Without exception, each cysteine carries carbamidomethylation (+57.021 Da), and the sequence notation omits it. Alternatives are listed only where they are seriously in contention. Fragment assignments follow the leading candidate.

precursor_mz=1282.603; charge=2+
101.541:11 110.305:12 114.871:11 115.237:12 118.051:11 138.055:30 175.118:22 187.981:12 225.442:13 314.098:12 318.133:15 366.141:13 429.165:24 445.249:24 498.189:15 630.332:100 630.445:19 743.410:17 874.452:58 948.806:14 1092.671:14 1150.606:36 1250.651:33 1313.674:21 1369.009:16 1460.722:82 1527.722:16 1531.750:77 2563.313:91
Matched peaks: 175.118 [y1]; 318.133 [b3]; 429.165 [b4-18]; 445.249 [y4]; 630.332 [y6]; 743.410 [y7]; 874.452 [y8]; 1150.606 [y10]; 1313.674 [y11]; 1460.722 [y12]; 1531.750 [y13]
Candidate: SETESEQEIAFYYLMLGQAAQR
Reliability: 90%
PTMs: none; Elemental formula: C112H170N28O39S; Calculated monoisotopic mass: 2563.1901 Da; Cleavages seen: 10 of 21; Protein: Paraflagellar rod component (Tb11.01.3000, Q383F7); Species: Trypanosoma brucei

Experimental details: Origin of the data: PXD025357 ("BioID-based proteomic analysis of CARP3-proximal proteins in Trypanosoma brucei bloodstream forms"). Taxon: Trypanosoma brucei. Sample details: material: cells; time: bloodstream form. Digestion protease: trypsin. Tandem mass spectra were obtained on Q Exactive. Note that fragments of known charge are reported as if singly charged.